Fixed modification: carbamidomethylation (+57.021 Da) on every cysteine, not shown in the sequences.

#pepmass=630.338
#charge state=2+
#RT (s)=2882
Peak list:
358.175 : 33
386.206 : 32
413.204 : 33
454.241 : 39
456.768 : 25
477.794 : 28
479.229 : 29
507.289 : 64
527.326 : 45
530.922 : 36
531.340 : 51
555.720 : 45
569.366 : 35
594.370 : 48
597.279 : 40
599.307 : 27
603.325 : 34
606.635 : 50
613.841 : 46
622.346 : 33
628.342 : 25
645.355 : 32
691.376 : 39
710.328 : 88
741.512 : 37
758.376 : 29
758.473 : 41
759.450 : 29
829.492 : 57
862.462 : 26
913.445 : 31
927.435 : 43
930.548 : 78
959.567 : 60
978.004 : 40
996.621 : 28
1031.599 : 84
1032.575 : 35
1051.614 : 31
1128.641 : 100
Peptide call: MPTTAIDLLER
Reliability: 90%
PTMs: none
Formula: C54H94N14O18S
Calculated mass: 1258.6591 Da
Intensity explained: 18%
Bonds covered: 3 of 10
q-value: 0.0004
Residues the ladder does not order: P2-T4, A5-I6, D7-R11
Ions assigned: y8-H2O^2 at 456.768, y9-H2O^2 at 507.289, y5-NH3 at 628.342, y5 at 645.355, y7 at 829.492, y10 at 1128.641

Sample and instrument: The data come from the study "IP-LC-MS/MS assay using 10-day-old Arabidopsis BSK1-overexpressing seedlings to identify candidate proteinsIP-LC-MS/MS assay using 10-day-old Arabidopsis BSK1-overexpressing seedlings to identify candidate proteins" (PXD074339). Sample source (organism): Arabidopsis thaliana. The study seeks proteins that interact with the kinase BSK1 in Arabidopsis. The digest was prepared with trypsin. The fragmentation method was CID, and the measurements were made on timsTOF Pro.